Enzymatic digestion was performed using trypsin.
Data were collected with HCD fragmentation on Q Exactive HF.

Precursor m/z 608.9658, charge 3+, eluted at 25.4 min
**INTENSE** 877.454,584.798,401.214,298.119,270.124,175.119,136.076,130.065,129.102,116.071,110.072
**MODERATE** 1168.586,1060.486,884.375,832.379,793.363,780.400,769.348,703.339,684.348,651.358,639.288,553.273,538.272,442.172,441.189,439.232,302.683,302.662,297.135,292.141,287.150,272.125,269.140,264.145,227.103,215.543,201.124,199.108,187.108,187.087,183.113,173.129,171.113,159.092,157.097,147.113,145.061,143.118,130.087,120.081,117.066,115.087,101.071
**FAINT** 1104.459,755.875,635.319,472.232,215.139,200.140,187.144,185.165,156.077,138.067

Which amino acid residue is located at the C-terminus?
Arginine (R)

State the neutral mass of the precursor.
Using (m/z − 1.00728) × 3, the mass is 1823.876 Da.

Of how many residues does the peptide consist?
16 residues in total.

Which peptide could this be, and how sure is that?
{"QWGSPTPGHPELHPER": "99%"}

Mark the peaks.
877.45 → y7
110.07 → immonium H
298.12 → b2-NH3
175.12 → y1
584.80 → y10²⁺
401.21 → y3
287.15 → a2
171.11 → int. PT-CO
292.14 → int. PGH
199.11 → int. PT
117.07 → int. GS-CO
793.36 → b8-H2O
439.23 → y7²⁺
1168.59 → y10
297.14 → b2-H2O
651.36 → y5
538.27 → y4
145.06 → int. GS
703.34 → int. PELHPE
101.07 → a1
227.10 → int. PE
639.29 → b6-H2O
780.40 → y6
159.09 → immonium W
442.17 → b4-NH3
441.19 → b4-H2O
755.88 → y14²⁺
635.32 → y11²⁺

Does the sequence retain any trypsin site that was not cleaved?
None.